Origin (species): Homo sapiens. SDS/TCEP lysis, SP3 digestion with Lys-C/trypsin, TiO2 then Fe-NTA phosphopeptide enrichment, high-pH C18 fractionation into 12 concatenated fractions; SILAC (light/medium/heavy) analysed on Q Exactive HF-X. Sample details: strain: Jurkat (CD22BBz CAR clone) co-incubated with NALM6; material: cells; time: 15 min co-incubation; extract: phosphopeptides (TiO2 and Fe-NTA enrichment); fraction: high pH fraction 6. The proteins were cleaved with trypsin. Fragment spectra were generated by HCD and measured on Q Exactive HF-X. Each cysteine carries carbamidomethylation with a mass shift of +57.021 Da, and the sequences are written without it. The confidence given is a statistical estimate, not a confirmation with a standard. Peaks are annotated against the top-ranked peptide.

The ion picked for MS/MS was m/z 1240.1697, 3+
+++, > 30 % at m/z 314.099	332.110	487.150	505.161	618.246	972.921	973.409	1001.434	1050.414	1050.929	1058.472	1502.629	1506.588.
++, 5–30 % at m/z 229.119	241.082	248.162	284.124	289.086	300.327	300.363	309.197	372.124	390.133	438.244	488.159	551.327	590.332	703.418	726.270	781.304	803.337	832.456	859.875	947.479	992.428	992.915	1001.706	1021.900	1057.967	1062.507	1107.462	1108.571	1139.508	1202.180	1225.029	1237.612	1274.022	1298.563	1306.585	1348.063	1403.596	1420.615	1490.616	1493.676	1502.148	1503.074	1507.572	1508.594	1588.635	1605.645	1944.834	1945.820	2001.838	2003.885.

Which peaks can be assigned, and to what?
248.162 [y2 +TK]; 590.332 [y5 +GRE]; 703.418 [y6 +L]; 832.456 [y7 +E]; 947.479 [y8 +D]; 1062.507 [y9 +D]; 1306.585 [y11 +ED]; 1021.900 [y17(2+)]; 1050.414 [y18(2+) +G]; 1274.022 [y22(2+)]; 289.086 [b2 +(+42.01)-MD]; 390.133 [b3 +T]; 505.161 [b4 +D]; 618.246 [b5 +L]; 781.304 [b6 +Y]; 1506.588 [b12]; 1403.596 [y12-H2O]; 1490.616 [y13-H3PO4]; 1605.645 [y14-H3PO4]; 803.337 [y14-H3PO4(2+)]; 859.875 [y15-H3PO4(2+)]; 1944.834 [y17-H3PO4]; 972.921 [y17-H3PO4(2+)]; 2001.838 [y18-H3PO4]; 1001.434 [y18-H3PO4(2+)]; 1057.967 [y19-H3PO4(2+)]; 1139.508 [y20-H3PO4(2+)]; 1225.029 [y22-H3PO4(2+)]; 1298.563 [y23-H3PO4(2+)]; 1420.615 [y25-H3PO4(2+)]; 1502.148 [y26-H3PO4(2+)]; 372.124 [b3-H2O]; 487.150 [b4-H2O]; 229.119 [internal DL]; 284.124 [internal GPE]; 314.099 [internal DTD-H2O]; 332.110 [internal DTD]; 1058.472 [y19-H3PO4(2+) M+1]

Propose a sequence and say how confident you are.
(+42.01)-MDTDLYDEFGNYIGPELDS(+79.97)DEDDDELGRETK [near certain, 99%]

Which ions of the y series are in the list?
y2, y5, y6, y7, y8, y9, y11, y17, y18 and y22.

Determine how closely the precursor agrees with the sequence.
The mass error is +4.3 ppm, as the calculated m/z is 1240.1644.

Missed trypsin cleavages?
1; cleavage was missed after R28.

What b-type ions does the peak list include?
b2, b3, b4, b5, b6 and b12.